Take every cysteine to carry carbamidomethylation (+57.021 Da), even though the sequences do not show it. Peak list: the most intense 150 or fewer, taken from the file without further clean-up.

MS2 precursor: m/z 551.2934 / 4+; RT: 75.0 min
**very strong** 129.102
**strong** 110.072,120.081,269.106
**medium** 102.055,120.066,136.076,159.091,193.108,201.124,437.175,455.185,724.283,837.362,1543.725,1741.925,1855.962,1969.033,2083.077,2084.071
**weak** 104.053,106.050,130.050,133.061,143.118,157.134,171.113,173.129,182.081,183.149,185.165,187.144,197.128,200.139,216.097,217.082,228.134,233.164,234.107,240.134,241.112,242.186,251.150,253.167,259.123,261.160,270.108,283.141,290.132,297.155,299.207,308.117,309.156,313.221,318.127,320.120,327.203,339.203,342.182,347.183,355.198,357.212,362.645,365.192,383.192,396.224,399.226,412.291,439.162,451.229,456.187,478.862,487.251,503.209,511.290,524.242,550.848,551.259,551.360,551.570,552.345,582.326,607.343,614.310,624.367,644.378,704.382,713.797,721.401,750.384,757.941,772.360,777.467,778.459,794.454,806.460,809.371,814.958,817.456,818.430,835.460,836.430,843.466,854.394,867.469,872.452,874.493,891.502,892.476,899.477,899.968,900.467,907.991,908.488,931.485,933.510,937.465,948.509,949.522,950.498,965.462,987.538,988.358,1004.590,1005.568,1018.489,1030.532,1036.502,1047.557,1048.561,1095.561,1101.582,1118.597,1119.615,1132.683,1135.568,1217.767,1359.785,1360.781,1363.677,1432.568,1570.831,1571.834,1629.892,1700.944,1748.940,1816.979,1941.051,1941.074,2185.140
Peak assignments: 102.055 is y1-H2O; 104.053 is M immonium; 110.072 is H immonium; 120.066 is y1; 159.091 is W immonium; 216.097 is y2-H2O; 217.082 is y2-NH3; 234.107 is y2; 241.112 is a2; 269.106 is b2; 270.108 is internal PGD; 299.207 is internal KAV; 313.221 is internal IKA; 347.183 is y6-H2O^2; 357.212 is internal DIK; 362.645 is b6^2; 365.192 is internal LHN; 383.192 is internal PGDI; 412.291 is internal IKAV; 437.175 is b3-H2O; 455.185 is b3; 456.187 is internal WPGD; 582.326 is internal PGDIKA; 724.283 is b6; 809.371 is a7; 817.456 is y15-NH3^2; 837.362 is b7; 874.493 is y16^2; 937.465 is y8-NH3; 965.462 is b8; 1018.489 is b9-H2O; 1036.502 is b9; 1101.582 is precursor^2; 1135.568 is b10; 1363.677 is b12; 1741.925 is b15; 1855.962 is b16; 1941.051 is a17; 1969.033 is b17; 2083.077 is b18; 2084.071 is b18 M+1
Likeliest peptide: HMWPGDIKAVLDKLHNLNT
Confidence: almost certain
Modifications: none | Calculated mass: 2201.1415 Da | Bonds covered: 12 of 18 | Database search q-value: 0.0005 | Neutral mass: 2201.144 Da | Residues whose order the peaks leave open: H1-M2, P4-D6, L11-D12, K13-H15

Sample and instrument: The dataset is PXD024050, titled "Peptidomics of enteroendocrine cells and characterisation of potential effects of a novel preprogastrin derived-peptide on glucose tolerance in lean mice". Sampled organism(s): Mus musculus. FACS-sorted cells or tissue homogenised in 6 M guanidine HCl, 80% acetonitrile precipitation, HLB µElution SPE, reduction and alkylation; nano-flow LC-MS/MS on Q Exactive Plus, data-dependent acquisition, PEAKS identification. A protease was not used on the sample before the peptides were measured.